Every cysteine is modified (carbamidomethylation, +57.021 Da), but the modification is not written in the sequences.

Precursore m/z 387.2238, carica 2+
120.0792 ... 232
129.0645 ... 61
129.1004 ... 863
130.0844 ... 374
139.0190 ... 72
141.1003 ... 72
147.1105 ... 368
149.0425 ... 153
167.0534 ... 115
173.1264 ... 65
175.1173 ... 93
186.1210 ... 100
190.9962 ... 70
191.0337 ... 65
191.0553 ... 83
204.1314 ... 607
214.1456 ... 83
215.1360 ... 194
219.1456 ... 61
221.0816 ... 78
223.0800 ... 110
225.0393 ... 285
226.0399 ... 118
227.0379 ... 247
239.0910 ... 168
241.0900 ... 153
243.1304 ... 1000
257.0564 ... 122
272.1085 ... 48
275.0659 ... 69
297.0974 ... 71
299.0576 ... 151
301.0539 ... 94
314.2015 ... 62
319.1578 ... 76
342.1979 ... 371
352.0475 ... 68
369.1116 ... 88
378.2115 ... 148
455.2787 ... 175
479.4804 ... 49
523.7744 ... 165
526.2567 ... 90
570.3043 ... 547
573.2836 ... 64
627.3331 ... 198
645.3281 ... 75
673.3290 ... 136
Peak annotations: 147.1105 (y1 +K); 204.1314 (y2 +G); 319.1578 (y3 +D); 455.2787 (b4); 570.3043 (b5 +D); 129.1004 (y1-H2O); 130.0844 (y1-NH3); 186.1210 (y2-H2O); 378.2115 (precursor-H2O^2)
Proposed peptide: RARADGK
Certainty: 50%
Other possibilities: LEVIDGK, probability 10%
Another sequence also explains some of the peaks.
Observed mass: 772.433 Da

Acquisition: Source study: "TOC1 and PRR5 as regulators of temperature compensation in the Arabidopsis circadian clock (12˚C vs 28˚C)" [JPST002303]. Organism: Arabidopsis thaliana. The enzyme used for digestion was trypsin. Recorded with HCD fragmentation (instrument: Orbitrap Exploris 480).